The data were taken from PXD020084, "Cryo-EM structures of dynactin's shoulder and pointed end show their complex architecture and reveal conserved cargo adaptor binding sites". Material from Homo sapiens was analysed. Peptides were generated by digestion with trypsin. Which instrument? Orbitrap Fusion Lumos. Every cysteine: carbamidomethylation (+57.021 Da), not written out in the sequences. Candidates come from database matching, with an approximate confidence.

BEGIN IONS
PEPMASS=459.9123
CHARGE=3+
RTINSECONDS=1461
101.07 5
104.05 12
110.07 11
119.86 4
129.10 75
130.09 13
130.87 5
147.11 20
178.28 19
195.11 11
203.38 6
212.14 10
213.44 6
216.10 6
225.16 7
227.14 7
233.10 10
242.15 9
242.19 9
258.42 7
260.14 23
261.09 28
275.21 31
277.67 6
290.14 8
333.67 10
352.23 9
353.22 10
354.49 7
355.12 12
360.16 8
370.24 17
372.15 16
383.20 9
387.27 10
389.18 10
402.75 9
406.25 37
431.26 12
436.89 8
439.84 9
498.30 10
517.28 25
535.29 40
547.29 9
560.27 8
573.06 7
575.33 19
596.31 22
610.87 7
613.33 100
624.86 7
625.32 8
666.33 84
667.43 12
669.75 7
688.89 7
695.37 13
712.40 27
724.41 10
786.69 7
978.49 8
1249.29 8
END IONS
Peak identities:
- Imm-Q, 101.07
- Imm-M, 104.05
- y1-18, 129.10
- y1-17, 130.09
- y1, 147.11
- y3-17^2+, 195.11
- b2-17, 225.16
- int. ME-28, 233.10
- int. LQ, 242.15
- b2, 242.19
- int. MK, 260.14
- int. ME, 261.09
- y2, 275.21
- y5^2+, 333.67
- b3-18, 352.23
- b3-17, 353.22
- int. VME, 360.16
- b3, 370.24
- int. QQD, 372.15
- y6^2+, 383.20
- int. EMK, 389.18
- y3, 406.25
- b4, 498.30
- y4-18, 517.28
- y4, 535.29
- b5-17, 596.31
- b5, 613.33
- y10^2+, 625.32
- y5, 666.33
- b6-17, 695.37
- b6, 712.40
Ranked matches:
#1 KLQQDVMEMKK, 99%
PTMs: none
Chemical formula: C58H104N16O18S2
Precursor error: -0.4 ppm
Explained intensity: 72%
Bond coverage: 10 of 10
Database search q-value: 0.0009
Protein: Kinesin-like protein KIF21A (KIF21A, Q7Z4S6)
Location: 758-768
Organism: Homo sapiens
Residues the ladder does not order: none